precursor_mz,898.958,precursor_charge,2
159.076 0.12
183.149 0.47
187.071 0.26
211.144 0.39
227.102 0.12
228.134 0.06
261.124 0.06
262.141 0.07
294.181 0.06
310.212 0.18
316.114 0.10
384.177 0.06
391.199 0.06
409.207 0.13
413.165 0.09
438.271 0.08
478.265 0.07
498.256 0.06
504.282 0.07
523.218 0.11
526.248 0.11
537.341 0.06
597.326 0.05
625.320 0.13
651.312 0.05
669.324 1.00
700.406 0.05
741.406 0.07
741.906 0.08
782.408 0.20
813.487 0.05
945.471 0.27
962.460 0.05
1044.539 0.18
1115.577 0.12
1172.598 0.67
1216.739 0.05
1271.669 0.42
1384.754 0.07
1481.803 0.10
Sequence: GEEPIVGAVYLPYFDK (high)
Modified residues: none; Theoretical neutral mass: 1795.9033 Da; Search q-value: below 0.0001; From protein: Fructose-1,6-bisphosphatase/inositol-1-monophosphatase (suhB, O67791); Position in protein: 110-125; Species: Aquifex aeolicus; Stretches of unproven order: G1-E2, P12-Y13, D15-K16
Marked peaks: 159.076 -> a2 | 183.149 -> internal PI-CO | 187.071 -> b2 | 211.144 -> internal PI | 227.102 -> internal EP | 228.134 -> internal VGA | 261.124 -> internal PY | 262.141 -> y2 | 310.212 -> internal PIV | 316.114 -> b3 | 391.199 -> y3-H2O | 409.207 -> y3 | 413.165 -> b4 | 438.271 -> internal PIVGA | 498.256 -> a5 | 523.218 -> internal PYFD | 526.248 -> b5 | 537.341 -> internal PIVGAV | 597.326 -> a6 | 625.320 -> b6 | 651.312 -> y5-H2O | 669.324 -> y5 | 741.406 -> y13 2+ | 741.906 -> y13 2+ 13C | 782.408 -> y6 | 945.471 -> y7 | 1044.539 -> y8 | 1115.577 -> y9 | 1172.598 -> y10 | 1271.669 -> y11 | 1384.754 -> y12 | 1481.803 -> y13

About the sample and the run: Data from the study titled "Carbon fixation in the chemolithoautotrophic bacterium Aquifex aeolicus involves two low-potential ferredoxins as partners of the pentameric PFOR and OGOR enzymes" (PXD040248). Sample organism: Aquifex aeolicus. Conditions of this sample: strain: VF5; material: cells; medium: SME mineral medium with thiosulfate under H2/CO2; time: late exponential phase; extract: total protein extract (5% SDS), S-Trap digestion. Proteins were proteolysed with trypsin. Mass spectrometer Q Exactive, fragmentation HCD.